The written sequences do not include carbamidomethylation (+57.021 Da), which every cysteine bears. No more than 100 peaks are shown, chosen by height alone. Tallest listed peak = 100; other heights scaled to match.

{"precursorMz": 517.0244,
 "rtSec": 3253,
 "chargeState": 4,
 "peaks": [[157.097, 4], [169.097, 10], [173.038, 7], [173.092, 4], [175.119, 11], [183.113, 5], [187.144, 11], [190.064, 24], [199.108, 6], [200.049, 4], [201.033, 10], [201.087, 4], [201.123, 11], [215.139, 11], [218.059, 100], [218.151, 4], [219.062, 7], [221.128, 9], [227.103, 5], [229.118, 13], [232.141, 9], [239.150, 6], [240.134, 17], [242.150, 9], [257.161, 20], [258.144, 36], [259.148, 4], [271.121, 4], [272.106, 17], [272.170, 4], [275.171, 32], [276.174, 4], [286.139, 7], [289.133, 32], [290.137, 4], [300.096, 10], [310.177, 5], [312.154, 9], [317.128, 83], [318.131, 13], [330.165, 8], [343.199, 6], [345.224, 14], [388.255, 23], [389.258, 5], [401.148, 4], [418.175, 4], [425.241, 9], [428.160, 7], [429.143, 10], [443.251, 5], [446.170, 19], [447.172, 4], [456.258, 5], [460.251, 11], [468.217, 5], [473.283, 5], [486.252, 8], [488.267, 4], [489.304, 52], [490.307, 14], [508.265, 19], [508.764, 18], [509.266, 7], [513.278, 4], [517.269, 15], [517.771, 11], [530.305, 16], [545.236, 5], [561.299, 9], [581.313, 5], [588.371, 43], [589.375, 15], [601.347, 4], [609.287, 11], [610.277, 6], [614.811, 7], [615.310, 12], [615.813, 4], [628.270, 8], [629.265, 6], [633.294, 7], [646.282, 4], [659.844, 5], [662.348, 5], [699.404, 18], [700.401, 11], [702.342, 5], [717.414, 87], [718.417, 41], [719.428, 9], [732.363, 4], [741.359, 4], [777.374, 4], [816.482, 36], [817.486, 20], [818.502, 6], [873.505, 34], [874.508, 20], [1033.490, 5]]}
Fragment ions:
| m/z | ion |
|---|---|
| 175.12 | y1 +R |
| 232.14 | y2 +G |
| 345.22 | y3 +L |
| 473.28 | y4 +Q |
| 530.31 | y5 +G |
| 601.35 | y6 +A |
| 1033.49 | y10 |
| 456.26 | y4-NH3 |
| 513.28 | y5-NH3 |
| 468.22 | b5-NH3 |
| 659.84 | b13-NH3++ |
Hits:
#1 QGKGNIVVVHSTDEAGQLGR - highly likely, 90%
Modified residues: none
Chemical formula: C86H145N29O30
Precursor mass error: -1.3 ppm
Explained intensity: 6%
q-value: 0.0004
From protein: Leucine-binding protein domain-containing protein (SPO0398, Q5LWE4)
Protein's organism: Ruegeria pomeroyi
Neutral mass: 2064.068 Da
Another precursor seems to contribute: CGVEVTLQK/2 at m/z 517.27, with b2 218.06, y2 275.17, b3 317.13, y3 388.26, b4 446.17, y4 489.30, b5 545.24, y5 588.37, b6 646.28, y6 717.41, y7 816.48, y8 873.51

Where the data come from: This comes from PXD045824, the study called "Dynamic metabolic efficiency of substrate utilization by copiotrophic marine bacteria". Species in the dataset: Alteromonas macleodii and Ruegeria pomeroyi DSS-3. Sample details: strain: DSS-3; material: cells; medium: glucose + acetate. Digestion of the proteins employed trypsin. Analysis was carried out on Orbitrap Fusion.